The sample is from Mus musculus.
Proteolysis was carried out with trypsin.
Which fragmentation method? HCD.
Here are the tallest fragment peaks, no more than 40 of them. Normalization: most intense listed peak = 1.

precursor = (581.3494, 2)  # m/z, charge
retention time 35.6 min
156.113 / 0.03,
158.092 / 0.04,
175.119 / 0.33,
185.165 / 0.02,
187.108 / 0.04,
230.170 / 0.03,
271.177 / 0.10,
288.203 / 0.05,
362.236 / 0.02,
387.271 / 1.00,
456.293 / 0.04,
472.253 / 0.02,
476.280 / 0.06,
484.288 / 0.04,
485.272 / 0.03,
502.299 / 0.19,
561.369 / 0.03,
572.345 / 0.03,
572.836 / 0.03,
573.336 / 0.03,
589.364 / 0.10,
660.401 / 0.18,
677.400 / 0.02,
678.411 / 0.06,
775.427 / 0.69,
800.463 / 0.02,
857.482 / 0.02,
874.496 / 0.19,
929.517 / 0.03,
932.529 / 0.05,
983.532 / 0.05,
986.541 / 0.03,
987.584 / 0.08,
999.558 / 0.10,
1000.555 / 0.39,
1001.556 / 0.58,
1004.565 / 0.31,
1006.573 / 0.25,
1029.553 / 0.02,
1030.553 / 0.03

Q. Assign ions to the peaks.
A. y1 175.119; y2 288.203; y3 387.271; y4 502.299; y5 573.336; y7 800.463; b1 362.236; b2 476.280; b3 589.364; b4 660.401; b5 775.427; b6 874.496; b7 987.584; y1-NH3 158.092; y2-NH3 271.177; y4-H2O 484.288; y4-NH3 485.272; a3 561.369; parent-H2O²⁺ 572.345; parent-NH3²⁺ 572.836

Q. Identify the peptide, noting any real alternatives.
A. [TMTpro]-GNLAN[Deamidated]VIR
Probability correct: 99%
Other possibilities: none

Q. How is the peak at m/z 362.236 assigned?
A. The peak at m/z 362.236 is the ion b1, which here means the first residue (G), charge 1+.

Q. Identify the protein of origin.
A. ADP/ATP translocase 1 (Slc25a4, P48962), residues 73 to 80; the same sequence is also encoded elsewhere (other genes: 2).